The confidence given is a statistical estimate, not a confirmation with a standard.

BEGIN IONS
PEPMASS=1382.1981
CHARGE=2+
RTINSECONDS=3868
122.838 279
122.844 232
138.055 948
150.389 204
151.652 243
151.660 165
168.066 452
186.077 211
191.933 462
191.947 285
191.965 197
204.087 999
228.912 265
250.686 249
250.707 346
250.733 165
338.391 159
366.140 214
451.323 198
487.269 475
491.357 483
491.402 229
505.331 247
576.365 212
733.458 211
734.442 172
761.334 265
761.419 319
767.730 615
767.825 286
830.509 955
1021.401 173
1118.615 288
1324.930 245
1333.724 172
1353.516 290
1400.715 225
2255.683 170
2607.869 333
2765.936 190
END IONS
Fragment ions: y1 +K[TMTpro] (451.32), y4 +PGQ (733.46), y5 +P (830.51), b2 +[TMTpro]-SL (505.33), b3 +A (576.37), b5 +AS (734.44), b9 (1118.62)
Sequences that fit:
1) [TMTpro]-SLAASGAQQPDS[Phospho]PGGPQPPGQK[TMTpro]	probable
Modified residues: a TMTpro tag on the N-terminus, phosphorylation on S12 and a TMTpro tag on K22
Monoisotopic mass: 2762.3886 Da
Error: -2.5 ppm
Matched intensity: 18%
Bonds covered: 7 of 21
Organism: Mus musculus

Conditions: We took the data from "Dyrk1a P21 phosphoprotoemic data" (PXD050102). Origin (species): Mus musculus. Conditions of this sample: material: whole brain; time: postnatal day 21; extract: phosphopeptide immunoaffinity enrichment. Digestion protease: trypsin. Instrument = Orbitrap Fusion; fragmentation = HCD.